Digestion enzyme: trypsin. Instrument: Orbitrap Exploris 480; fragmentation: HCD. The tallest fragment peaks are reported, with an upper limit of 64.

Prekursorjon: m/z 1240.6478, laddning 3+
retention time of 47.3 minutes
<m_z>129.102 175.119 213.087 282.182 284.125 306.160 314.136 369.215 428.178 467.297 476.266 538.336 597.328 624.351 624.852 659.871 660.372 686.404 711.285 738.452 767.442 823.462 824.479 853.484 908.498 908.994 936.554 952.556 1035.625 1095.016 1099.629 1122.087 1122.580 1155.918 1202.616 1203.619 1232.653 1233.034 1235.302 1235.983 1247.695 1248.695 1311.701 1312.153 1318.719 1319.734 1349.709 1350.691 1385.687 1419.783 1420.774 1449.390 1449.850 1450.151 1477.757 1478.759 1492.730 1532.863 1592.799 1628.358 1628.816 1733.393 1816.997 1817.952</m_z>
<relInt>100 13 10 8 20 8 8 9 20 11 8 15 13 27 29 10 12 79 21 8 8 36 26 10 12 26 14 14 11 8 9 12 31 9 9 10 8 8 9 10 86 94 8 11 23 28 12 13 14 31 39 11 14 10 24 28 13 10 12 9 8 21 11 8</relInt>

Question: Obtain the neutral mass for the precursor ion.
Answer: With 1.00728 as the proton mass, (m/z − 1.00728) × 3 = 3718.922 Da.

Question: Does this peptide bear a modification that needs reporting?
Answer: No, there is none to report.

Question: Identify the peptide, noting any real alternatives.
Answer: GAKPIASLDVFCFGAPDTNPADITAPDVIHPLGIMR 0.90

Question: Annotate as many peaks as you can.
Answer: 175.119 [y1] | 282.182 [PIA internal] | 284.125 [APD internal] | 306.160 [y2] | 314.136 [PDT internal] | 369.215 [PIAS internal] | 428.178 [PDTN internal] | 467.297 [b5] | 476.266 [y4] | 538.336 [b6] | 597.328 [PIASLD internal] | 624.351 [y11^2] | 624.852 [y11^2+i] | 659.871 [y12^2] | 660.372 [y12^2+i] | 686.404 [y6] | 738.452 [b8] | 823.462 [y7] | 853.484 [b9] | 908.498 [y17^2] | 936.554 [y8] | 952.556 [b10] | 1035.625 [y9] | 1099.629 [b11] | 1122.087 [y21^2] | 1122.580 [y21^2+i] | 1202.616 [b12] | 1203.619 [b12+i] | 1247.695 [y11] | 1248.695 [y11+i] | 1318.719 [y12] | 1349.709 [b13] | 1419.783 [y13] | 1420.774 [y13+i] | 1477.757 [b15] | 1478.759 [b15+i] | 1532.863 [y14]

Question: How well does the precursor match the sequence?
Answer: theoretical_mz=1240.6357; error=+9.8 ppm.

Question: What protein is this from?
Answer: Phosphoribosylformylglycinamidine synthase subunit PurL (purL, B2UP02), residues 164 to 199.

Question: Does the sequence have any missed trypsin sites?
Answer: No missed cleavages.

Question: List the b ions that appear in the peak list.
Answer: b5, b6, b8, b9, b10, b11, b12, b13 and b15.